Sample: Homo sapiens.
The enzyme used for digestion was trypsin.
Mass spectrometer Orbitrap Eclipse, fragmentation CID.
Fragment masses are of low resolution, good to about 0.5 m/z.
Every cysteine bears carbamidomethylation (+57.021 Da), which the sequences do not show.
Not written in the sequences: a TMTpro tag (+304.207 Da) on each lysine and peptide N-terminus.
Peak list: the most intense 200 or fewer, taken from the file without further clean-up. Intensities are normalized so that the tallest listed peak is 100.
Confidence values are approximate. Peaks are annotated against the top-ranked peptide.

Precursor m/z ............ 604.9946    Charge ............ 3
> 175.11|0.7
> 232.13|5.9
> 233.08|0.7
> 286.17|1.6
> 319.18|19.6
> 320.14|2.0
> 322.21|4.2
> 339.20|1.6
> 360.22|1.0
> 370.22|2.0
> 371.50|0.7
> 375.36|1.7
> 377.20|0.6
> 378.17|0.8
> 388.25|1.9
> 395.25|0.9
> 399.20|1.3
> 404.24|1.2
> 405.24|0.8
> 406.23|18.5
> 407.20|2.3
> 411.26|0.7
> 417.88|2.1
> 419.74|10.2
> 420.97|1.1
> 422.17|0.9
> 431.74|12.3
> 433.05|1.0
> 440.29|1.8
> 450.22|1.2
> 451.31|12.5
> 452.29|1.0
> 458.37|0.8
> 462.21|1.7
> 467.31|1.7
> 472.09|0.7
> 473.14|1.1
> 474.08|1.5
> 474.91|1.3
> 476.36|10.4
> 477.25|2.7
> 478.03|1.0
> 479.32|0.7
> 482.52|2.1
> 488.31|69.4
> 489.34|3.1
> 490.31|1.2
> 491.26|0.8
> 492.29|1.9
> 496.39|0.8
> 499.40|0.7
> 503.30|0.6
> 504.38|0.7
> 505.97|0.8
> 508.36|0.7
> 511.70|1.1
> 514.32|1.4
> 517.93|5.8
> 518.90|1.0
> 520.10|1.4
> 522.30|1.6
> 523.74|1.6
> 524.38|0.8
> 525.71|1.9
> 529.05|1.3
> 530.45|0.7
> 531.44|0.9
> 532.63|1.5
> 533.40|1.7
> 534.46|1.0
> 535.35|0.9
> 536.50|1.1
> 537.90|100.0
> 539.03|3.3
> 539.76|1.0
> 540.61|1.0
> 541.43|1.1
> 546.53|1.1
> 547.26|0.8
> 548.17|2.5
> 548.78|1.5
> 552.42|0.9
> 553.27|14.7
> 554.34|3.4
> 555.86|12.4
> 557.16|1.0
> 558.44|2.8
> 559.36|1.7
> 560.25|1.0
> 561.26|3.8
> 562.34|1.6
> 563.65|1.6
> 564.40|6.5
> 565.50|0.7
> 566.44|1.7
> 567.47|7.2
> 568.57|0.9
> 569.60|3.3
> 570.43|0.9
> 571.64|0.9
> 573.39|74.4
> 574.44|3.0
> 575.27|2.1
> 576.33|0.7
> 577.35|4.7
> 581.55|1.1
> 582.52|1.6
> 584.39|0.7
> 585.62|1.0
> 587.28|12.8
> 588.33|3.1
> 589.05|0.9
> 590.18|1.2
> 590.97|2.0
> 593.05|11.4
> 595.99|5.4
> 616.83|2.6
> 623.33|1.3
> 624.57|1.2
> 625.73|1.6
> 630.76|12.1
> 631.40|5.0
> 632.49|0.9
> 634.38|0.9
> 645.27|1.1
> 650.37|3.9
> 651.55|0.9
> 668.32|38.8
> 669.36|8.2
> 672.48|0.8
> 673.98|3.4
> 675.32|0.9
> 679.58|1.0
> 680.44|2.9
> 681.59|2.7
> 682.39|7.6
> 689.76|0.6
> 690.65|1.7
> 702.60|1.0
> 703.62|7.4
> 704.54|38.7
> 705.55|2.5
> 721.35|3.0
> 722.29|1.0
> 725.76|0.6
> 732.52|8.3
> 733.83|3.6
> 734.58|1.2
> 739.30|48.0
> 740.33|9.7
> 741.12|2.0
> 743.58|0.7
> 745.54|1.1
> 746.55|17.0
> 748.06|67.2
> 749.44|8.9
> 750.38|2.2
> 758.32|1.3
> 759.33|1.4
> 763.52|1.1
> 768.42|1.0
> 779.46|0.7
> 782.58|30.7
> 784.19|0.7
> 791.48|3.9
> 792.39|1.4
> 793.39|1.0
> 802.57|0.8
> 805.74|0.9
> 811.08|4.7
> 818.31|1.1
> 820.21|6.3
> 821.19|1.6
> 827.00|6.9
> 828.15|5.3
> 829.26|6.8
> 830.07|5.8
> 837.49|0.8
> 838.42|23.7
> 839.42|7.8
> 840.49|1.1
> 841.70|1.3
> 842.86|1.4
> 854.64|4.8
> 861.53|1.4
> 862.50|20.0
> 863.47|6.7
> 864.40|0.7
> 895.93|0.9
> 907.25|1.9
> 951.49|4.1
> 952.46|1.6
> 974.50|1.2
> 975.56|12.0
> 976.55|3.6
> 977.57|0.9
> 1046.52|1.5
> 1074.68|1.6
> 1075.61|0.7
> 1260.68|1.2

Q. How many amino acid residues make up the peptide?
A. It has 14 residues.

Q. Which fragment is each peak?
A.
y2 +GR 232.13
y3 +S 319.18
y4 +S 406.23
y5 +F 553.27
y6 +D 668.32
y7 +A 739.30
y7²⁺ 370.22
y8 +V 838.42
y8²⁺ 419.74
y9 +I 951.49
y9²⁺ 476.36
b4 749.44
b5 +I 862.50
b5²⁺ 431.74
b6 +I 975.56
b6²⁺ 488.31
b7²⁺ +V 537.90
b8²⁺ +A 573.39
b9²⁺ +D 630.76
b10²⁺ +F 704.54
b11²⁺ +S 748.06
b12²⁺ +S 791.48
y6-H2O 650.37
b8-H2O²⁺ 564.40
b12-H2O²⁺ 782.58
y4 13C 407.20
y5 13C 554.34
y6-H2O 13C 651.55
y6 13C 669.36
y7 13C 740.33
b4 13C 750.38
y8 13C 839.42
b5 13C 863.47
y9 13C 952.46
b6 13C 976.55

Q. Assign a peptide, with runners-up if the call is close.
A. VETDIIVADFSSGR
Estimated confidence: firm

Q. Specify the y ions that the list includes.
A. y2, y3, y4, y5, y6, y7, y8 and y9.

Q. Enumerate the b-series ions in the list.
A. b4, b5, b6, b7, b8, b9, b10, b11 and b12.

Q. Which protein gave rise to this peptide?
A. Inactive hydroxysteroid dehydrogenase-like protein 1 (HSDL1, Q3SXM5), residues 117 to 130.